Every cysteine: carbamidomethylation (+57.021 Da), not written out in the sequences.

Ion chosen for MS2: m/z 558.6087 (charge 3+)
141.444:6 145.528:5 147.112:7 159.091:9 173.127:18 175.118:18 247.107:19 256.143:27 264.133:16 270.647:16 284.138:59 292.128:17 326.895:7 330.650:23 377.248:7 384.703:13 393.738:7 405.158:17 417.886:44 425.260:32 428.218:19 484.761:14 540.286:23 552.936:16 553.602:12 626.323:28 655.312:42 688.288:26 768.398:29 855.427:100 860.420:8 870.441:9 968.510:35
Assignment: QYMPWISLDDHIR
Chance of being right: 99%
PTMs: none | Chemical formula: C76H112N20O21S | Precursor error: +0.7 ppm | Bonds covered: 9 of 12 | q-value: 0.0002 | Species: Mycolicibacterium smegmatis | Order taken from the database: Q1-Y2, P4-W5, H11-I12
Ion assignments:
141.444 6 none
145.528 5 none
147.112 7 none
159.091 9 Imm-W
173.127 18 none
175.118 18 y1
247.107 19 none
256.143 27 int(PW-CO)
264.133 16 a2
270.647 16 y4 2+
284.138 59 int(PW)
292.128 17 b2
326.895 7 none
330.650 23 none
377.248 7 none
384.703 13 y6 2+
393.738 7 none
405.158 17 b3-H2O
417.886 44 y10 3+
425.260 32 y3
428.218 19 y7 2+
484.761 14 y8 2+
540.286 23 y4
552.936 16 p-NH3 3+
553.602 12 none
626.323 28 y10 2+
655.312 42 y5
688.288 26 b5-H2O
768.398 29 y6
855.427 100 y7
860.420 8 none
870.441 9 none
968.510 35 y8

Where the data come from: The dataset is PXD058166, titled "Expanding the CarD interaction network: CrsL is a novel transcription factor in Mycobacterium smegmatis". Sampled organism(s): Mycolicibacterium smegmatis. Recorded for this sample: material: cells; genotype: CarD-FLAG; treatment: anhydrotetracycline induction; dose: 1 ng/mL anhydrotetracycline; time: stationary phase (24 h); medium: Middlebrook 7H9 with 0.2% glycerol and 0.05% Tween 80; extract: anti-FLAG immunoprecipitation eluate. The digestion used trypsin. Instrument and fragmentation method: Orbitrap Fusion Lumos, HCD.